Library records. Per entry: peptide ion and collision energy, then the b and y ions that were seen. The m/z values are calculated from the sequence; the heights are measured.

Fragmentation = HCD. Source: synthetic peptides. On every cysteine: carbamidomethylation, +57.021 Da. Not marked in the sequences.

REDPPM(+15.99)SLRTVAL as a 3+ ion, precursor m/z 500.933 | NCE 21
132.102 26 y1
203.139 20 y2
249.619 1 b4^2
298.145 12 b5^2
371.663 10 b6^2
380.240 1 y7^2
401.178 14 b3
415.179 2 b7^2
498.231 11 b4
502.284 2 y9^2
549.772 3 b9^2
550.810 3 y10^2
559.356 4 y5
595.283 1 b5
600.296 7 b10^2
649.830 60 b11^2
672.440 3 y6
685.348 100 b12^2
742.319 1 b6
759.472 15 y7
906.508 4 y8

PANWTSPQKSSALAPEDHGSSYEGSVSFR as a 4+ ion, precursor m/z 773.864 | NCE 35
169.097 78 b2
175.119 45 y1
283.140 77 b3
322.187 9 y2
409.219 20 y3
469.219 9 b4
508.288 8 y4
570.267 5 b5
595.320 7 y5
628.307 5 b12^2
652.341 64 y6
656.799 32 y12^2
657.299 34 b6
714.313 8 y13^2
778.834 5 y14^2
781.384 27 y7
812.719 6 y23^3
827.361 71 y15^2
862.879 25 y16^2
882.410 7 b8
919.421 5 y17^2
937.439 4 y26^3
944.447 28 y8
954.940 5 y18^2
998.456 5 y19^2
1031.479 34 y9
1031.485 34 b20^2
1041.972 8 y20^2
1118.511 29 y10
1175.533 100 y11
1312.592 31 y12
1312.615 31 y25^2
1427.619 9 y13
1556.661 8 y14
1653.714 33 y15
1724.751 7 y16

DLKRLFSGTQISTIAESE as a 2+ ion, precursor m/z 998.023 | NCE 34
148.060 31 y1
229.118 8 b2
235.092 100 y2
364.135 16 y3
435.172 23 y4
509.788 6 b9^2
513.314 16 b4
548.256 11 y5
573.817 68 b10^2
626.398 17 b5
630.359 64 b11^2
649.304 4 y6
673.875 30 b12^2
724.399 46 b13^2
736.336 5 y7
773.467 35 b6
780.941 19 b14^2
816.459 21 b15^2
860.499 11 b7
880.981 19 b16^2
917.520 8 b8
924.497 7 b17^2
1018.568 14 b9
1146.627 35 b10
1259.711 34 b11
1346.743 11 b12
1447.790 4 b13

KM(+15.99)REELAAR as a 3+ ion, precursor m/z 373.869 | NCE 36
175.119 100 y1
246.156 7 y2
317.193 13 y3
422.735 3 y7^2
430.277 9 y4
559.320 3 y5
688.362 3 y6

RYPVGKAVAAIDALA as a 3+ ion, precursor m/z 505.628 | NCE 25
203.139 2 y2
274.176 1 y3
320.172 6 b2
436.261 1 b8^2
471.780 4 b9^2
471.785 4 y10^2
500.295 3 y11^2
507.298 2 b10^2
516.293 6 b4
563.840 3 b11^2
573.314 1 b5
573.324 1 y6
621.354 100 b12^2
644.361 1 y7
656.872 5 b13^2
701.409 2 b6
713.414 4 b14^2
772.446 3 b7
871.515 3 b8
942.552 1 b9
942.562 1 y10
1241.700 1 b12

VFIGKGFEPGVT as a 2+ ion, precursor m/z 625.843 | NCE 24
120.066 21 y1
247.144 89 b2
360.228 13 b3
373.208 100 y4
417.250 3 b4
439.742 1 b8^2
488.269 4 b9^2
502.251 7 y5
502.774 23 y10^2
516.779 48 b10^2
545.345 5 b5
566.313 55 b11^2
576.308 4 y11^2
602.366 1 b6
706.341 2 y7
749.434 13 b7
834.436 3 y8
878.477 92 b8
891.457 38 y9
1004.541 61 y10
1032.551 92 b10
1131.620 18 b11
1151.609 5 y11